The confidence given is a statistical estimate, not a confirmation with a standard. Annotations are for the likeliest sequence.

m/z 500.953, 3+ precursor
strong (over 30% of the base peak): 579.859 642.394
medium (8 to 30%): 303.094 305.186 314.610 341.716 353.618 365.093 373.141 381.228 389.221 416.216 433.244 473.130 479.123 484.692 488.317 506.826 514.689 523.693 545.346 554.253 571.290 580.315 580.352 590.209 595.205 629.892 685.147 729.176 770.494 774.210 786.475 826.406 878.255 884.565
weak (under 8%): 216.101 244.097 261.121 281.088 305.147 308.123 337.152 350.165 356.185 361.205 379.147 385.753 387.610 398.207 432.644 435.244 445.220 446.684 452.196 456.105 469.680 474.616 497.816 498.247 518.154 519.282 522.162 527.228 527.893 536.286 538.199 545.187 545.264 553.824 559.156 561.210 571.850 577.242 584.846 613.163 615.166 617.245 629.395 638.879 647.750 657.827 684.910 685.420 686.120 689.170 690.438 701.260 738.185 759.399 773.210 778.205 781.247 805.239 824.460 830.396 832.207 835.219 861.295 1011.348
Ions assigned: y4 (488.317) | y5 (545.346) | y6 (642.394) | y7 (770.494) | y7²⁺ (385.753) | y10²⁺ (579.859) | y11²⁺ (629.395) | b2 (244.097) | y9-NH3²⁺ (497.816) | y12-NH3²⁺ (684.910) | a2 (216.101) | int FQL (389.221)
Hits: {"DQVFQLKPGLSLR": "98%"}
Mods: none | Calculated mass: 1499.8460 Da | Share of listed intensity explained: 25% | Measured neutral mass: 1499.837 Da | Stretches of unproven order: D1-Q2, F4-L6, L10-R13

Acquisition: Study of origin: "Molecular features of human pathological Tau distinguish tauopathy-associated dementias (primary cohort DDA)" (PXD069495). Sample: Homo sapiens. Conditions of this sample: material: cerebral cortex; clinical group: chronic traumatic encephalopathy; extract: sarkosyl-insoluble fraction. Proteolytic enzyme: trypsin. Instrument of acquisition: timsTOF Pro.